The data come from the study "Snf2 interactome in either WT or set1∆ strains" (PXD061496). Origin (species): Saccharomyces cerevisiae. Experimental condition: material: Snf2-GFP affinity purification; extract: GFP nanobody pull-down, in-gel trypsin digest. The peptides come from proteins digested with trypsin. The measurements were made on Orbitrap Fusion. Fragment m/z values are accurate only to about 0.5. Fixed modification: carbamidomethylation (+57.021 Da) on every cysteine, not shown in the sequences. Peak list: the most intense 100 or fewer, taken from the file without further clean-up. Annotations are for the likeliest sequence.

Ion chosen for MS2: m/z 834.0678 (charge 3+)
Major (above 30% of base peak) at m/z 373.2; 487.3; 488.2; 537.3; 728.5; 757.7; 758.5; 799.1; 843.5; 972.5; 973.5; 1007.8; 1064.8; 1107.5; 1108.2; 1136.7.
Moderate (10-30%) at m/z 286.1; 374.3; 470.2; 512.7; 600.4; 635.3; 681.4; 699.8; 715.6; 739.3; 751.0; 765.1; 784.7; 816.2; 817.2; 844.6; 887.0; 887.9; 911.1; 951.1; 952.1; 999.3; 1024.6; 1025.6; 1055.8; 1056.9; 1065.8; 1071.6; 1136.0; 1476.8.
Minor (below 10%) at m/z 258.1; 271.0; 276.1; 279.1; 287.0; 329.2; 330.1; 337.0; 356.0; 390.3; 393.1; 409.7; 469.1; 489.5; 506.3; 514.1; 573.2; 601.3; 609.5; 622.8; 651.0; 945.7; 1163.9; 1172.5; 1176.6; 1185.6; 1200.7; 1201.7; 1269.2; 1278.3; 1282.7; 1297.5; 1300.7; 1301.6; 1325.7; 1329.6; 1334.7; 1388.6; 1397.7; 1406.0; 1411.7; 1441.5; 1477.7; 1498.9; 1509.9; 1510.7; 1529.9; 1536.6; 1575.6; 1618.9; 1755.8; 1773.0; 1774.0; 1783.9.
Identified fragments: y2 +TR (276.1), y3 +P (373.2), y4 +N (487.3), y5 +I (600.4), y6 +Q (728.5), y7 +D (843.5), y8 +E (972.5), y9 +V (1071.6), y10 +E (1200.7), y11 +E (1329.6), y12 +F (1476.8), y12 2+ (739.3), y19 2+ (1172.5), b5 (681.4), b8 +PFV (1024.6), b8 2+ (512.7), b10 +FE (1300.7), b10 2+ (651.0), b11 2+ +E (715.6), b12 2+ +V (765.1), b14 2+ +ED (887.0), b15 2+ +Q (951.1), b16 2+ +I (1007.8), b17 2+ +N (1064.8), y4-NH3 (470.2), b10-H2O (1282.7), b11-H2O (1411.7), b12-H2O (1510.7), b14-NH3 (1755.8), b19 2+ or y19-H2O 2+ (1163.9), y3 13C (374.3), y4 13C (488.2), y5 13C (601.3), y7 13C (844.6), y8 13C (973.5), y10 13C (1201.7), y12 13C (1477.7)
Candidates:
1. [+27.9949]-KICNHPFVFEEVEDQINPTR - leaning
2. K[+27.9949]ICNHPFVFEEVEDQINPTR - doubtful
Localization is not certain.
Taxon: Saccharomyces cerevisiae